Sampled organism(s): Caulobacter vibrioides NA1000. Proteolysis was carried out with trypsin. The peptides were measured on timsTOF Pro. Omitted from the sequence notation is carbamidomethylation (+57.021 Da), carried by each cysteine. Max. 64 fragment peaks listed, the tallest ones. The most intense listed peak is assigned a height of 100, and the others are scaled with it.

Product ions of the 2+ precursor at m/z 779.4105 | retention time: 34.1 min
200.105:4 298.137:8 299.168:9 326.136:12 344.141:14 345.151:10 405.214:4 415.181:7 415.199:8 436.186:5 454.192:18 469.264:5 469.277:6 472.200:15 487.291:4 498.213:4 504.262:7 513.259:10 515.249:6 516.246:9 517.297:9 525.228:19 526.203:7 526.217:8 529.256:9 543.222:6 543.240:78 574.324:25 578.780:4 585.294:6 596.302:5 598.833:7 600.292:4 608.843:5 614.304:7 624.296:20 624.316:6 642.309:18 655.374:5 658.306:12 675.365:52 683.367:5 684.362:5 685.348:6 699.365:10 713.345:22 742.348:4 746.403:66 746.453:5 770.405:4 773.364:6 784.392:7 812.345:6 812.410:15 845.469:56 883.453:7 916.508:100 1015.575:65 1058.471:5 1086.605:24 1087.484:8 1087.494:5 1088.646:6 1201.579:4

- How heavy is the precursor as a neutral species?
  1556.806 Da = 2 × (m/z − 1.00728).

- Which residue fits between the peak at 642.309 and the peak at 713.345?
  That is a gap of 71.036, so it matches alanine (A) (residue mass 71.037).

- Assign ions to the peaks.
  517.297 y5+
574.324 y6+
675.365 y7+
746.403 y8+
845.469 y9+
916.508 y10+
1015.575 y11+
1086.605 y12+
344.141 b3+
472.200 b4+
543.240 b5+
642.309 b6+
713.345 b7+
812.410 b8+
883.453 b9+
598.833 y13-H2O++
326.136 b3-H2O+
454.192 b4-H2O+
525.228 b5-H2O+
526.217 b5-NH3+
624.296 b6-H2O+
515.249 a5+
685.348 a7+
770.405 p-H2O++
299.168 internal-VQA

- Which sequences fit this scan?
  * EDVQAVAVATGLDAAK (99%)

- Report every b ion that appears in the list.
  b3, b4, b5, b6, b7, b8 and b9.

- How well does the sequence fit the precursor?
  From the calculated m/z, 779.4096, an error of +1.2 ppm follows.

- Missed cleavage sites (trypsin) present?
  Missed sites: 0.

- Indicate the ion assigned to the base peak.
  m/z 916.508 is labelled y10+, which refers to the last 10 residues (AVATGLDAAK), charge 1+.